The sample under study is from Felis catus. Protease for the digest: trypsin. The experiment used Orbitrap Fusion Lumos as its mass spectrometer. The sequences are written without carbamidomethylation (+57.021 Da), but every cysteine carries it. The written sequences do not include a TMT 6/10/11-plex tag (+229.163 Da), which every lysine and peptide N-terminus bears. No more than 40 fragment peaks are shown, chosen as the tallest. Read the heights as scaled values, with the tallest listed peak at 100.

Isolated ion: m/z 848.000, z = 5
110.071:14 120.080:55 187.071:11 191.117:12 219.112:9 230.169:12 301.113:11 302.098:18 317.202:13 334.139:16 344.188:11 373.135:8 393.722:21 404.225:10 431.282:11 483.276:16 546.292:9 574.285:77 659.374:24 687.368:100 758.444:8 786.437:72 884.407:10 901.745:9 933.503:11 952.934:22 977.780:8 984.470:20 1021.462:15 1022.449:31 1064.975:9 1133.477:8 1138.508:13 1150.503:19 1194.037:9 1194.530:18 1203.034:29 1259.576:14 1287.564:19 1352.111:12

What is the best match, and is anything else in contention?
SPCIVFADADLDNAIEFSHHGLFYHQGQCCIAASR 99%

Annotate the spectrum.
404.225 y4, 1022.449 y9, 1150.503 y10, 1287.564 y11, 884.407 y15++, 952.934 y16++, 1021.462 y17++, 1064.975 y18++, 1138.508 y19++, 1203.034 y20++, 1259.576 y21++, 1352.111 y23++, 901.745 y23+++, 977.780 y25+++, 317.202 b1, 574.285 b3, 687.368 b4, 786.437 b5, 933.503 b6, 1133.477 y10-NH3, 1194.037 y20-H2O++, 1194.530 y20-NH3++, 546.292 a3, 659.374 a4, 758.444 a5, 187.071 int(AD), 191.117 int(FA-CO), 219.112 int(FA), 301.113 int(DNA), 302.098 int(DAD), 334.139 int(FAD), 373.135 int(ADAD), 110.071 imm. H, 120.080 imm. F, 230.169 tag ion

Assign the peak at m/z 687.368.
m/z 687.368 is due to b4, that is, the first 4 residues (SPCI), charge 1+.